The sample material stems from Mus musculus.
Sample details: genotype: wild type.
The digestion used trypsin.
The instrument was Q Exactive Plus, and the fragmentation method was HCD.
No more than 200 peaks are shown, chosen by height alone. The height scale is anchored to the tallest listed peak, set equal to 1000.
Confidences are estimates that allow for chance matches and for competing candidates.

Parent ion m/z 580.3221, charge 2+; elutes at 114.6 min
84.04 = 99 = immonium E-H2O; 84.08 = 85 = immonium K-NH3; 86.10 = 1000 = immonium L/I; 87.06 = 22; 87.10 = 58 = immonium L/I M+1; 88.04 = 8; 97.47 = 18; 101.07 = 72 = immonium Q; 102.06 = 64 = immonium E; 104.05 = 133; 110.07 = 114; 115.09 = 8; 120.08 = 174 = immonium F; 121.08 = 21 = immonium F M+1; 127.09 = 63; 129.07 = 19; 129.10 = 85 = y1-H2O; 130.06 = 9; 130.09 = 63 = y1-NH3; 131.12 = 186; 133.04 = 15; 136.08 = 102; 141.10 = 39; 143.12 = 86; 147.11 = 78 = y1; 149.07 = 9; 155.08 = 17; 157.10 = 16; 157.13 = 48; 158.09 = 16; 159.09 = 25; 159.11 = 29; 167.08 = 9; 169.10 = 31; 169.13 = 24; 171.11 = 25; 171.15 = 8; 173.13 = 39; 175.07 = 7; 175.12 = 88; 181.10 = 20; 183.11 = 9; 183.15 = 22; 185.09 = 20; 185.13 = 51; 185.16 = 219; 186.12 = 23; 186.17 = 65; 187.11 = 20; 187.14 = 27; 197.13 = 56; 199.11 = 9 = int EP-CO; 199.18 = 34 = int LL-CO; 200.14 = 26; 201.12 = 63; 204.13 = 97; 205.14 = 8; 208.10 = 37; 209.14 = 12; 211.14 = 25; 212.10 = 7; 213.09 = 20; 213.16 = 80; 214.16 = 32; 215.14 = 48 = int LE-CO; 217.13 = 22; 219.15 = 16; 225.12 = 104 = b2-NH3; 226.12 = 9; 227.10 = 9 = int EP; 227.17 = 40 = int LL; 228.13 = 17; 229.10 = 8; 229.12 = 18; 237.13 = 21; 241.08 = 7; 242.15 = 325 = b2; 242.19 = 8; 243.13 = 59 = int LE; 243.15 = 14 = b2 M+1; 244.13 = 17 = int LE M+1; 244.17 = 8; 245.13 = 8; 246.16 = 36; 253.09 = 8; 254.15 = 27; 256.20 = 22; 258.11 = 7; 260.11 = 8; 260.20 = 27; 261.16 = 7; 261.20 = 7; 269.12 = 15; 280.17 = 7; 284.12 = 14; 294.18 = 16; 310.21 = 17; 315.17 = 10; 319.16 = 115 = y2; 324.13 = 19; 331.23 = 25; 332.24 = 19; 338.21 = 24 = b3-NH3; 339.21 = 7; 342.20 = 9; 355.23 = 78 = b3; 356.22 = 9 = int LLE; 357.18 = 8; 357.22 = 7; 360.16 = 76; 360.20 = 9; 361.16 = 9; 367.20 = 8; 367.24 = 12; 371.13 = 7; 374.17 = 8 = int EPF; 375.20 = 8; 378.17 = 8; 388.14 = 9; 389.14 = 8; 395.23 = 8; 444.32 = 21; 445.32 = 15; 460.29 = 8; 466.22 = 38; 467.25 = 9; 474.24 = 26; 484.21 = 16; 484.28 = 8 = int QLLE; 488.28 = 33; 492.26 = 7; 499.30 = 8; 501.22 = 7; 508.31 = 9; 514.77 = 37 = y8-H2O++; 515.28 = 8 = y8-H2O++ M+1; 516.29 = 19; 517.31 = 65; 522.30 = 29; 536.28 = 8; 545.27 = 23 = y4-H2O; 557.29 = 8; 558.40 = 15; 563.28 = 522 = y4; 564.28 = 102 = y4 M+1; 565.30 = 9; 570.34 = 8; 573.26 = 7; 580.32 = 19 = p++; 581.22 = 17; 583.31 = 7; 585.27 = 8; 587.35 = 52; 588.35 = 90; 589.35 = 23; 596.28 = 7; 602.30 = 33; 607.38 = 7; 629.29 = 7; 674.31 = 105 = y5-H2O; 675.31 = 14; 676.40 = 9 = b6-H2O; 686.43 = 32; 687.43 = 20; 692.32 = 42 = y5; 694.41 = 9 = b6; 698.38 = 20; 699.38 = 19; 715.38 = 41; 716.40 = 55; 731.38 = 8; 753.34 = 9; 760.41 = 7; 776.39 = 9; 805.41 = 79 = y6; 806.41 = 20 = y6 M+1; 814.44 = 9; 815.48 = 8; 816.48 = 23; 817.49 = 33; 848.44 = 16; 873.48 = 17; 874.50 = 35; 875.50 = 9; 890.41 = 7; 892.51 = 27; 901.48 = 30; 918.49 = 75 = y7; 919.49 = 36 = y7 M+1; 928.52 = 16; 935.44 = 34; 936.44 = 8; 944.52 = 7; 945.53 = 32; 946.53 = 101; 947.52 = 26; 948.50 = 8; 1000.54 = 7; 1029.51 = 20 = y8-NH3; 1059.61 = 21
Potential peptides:
1. LQLLEPFD(+57.02)K [tentative, 55%]
2. LQLLEPFDK(+57.02) [speculative, 20%]
Precursor neutral mass: 1158.630 Da